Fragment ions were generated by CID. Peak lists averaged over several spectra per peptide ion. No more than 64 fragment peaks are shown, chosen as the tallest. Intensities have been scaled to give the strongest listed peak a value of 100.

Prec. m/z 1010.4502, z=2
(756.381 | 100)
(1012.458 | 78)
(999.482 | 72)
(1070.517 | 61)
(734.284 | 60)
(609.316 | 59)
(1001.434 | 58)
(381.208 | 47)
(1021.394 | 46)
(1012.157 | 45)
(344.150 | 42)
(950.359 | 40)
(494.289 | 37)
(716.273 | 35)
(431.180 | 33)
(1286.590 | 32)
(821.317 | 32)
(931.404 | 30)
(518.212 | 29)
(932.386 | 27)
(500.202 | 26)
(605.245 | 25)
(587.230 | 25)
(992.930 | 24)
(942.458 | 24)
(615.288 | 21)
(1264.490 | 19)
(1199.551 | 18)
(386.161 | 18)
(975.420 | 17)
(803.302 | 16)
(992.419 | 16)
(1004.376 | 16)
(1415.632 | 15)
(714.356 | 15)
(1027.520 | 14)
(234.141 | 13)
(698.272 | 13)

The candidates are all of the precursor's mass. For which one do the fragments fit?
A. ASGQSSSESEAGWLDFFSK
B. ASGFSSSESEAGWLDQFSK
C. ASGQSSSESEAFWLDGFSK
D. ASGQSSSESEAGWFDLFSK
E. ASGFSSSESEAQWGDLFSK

Option D. Matching b and y ions: 19 for A, 3 for B, 16 for C, 21 for D and 5 for E.

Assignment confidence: confident, 99%
Peak labels: 234.141 (y2) | 381.208 (y3) | 494.289 (y4) | 609.316 (y5) | 756.381 (y6) | 942.458 (y7) | 999.482 (y8) | 1070.517 (y9) | 1199.551 (y10) | 1286.590 (y11) | 1415.632 (y12) | 931.404 (y17²⁺) | 344.150 (b4) | 431.180 (b5) | 518.212 (b6) | 605.245 (b7) | 734.284 (b8) | 821.317 (b9) | 950.359 (b10) | 1021.394 (b11) | 1264.490 (b13) | 500.202 (b6-H2O) | 587.230 (b7-H2O) | 716.273 (b8-H2O) | 803.302 (b9-H2O) | 1004.376 (b11-NH3) | 1001.434 (parent-H2O²⁺)